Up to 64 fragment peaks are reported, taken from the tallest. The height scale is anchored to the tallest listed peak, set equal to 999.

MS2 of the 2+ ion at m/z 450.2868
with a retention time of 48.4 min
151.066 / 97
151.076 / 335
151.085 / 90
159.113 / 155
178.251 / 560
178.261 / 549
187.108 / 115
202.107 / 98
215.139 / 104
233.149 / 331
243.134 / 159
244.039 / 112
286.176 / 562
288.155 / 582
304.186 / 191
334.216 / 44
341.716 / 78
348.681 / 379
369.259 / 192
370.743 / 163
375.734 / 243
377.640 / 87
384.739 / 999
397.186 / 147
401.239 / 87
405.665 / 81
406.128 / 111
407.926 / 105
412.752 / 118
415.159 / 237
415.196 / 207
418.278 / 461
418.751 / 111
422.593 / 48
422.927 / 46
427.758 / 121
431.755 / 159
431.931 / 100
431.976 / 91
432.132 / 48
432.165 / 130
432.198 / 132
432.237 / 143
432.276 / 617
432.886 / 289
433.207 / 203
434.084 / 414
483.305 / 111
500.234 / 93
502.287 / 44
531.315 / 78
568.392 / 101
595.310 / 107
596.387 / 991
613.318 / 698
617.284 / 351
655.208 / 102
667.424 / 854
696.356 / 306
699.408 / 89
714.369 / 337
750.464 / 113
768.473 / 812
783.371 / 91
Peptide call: RVIGGIATI
Certainty: almost certain
Intensity explained: 36%; Bonds covered: 5 of 8; From protein: VPS10 domain-containing receptor SorCS3 (SORCS3, Q9UPU3); Taxon: Homo sapiens; Precursor neutral mass: 898.559 Da; Residues the ladder does not order: R1-I3
Identified fragments: 233.149 y(2)+ | 304.186 y(3)+ | 531.315 y(6)+ | 369.259 b(3)+ | 483.305 b(5)+ | 596.387 b(6)+ | 667.424 b(7)+ | 334.216 b(7)++ | 768.473 b(8)+ | 384.739 b(8)++ | 215.139 y(2)-H2O+ | 286.176 y(3)-H2O+ | 750.464 b(8)-H2O+ | 375.734 b(8)-H2O++ | 568.392 a(6)+

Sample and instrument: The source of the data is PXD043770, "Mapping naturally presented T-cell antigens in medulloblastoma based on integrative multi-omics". Source species: Homo sapiens. Experimental condition: material: brain tumor tissue; clinical group: medulloblastoma; extract: HLA class I immunoprecipitation (W6/32). Enzyme field: none; sample not digested. Mass spectrometer Orbitrap Fusion Lumos, fragmentation CID.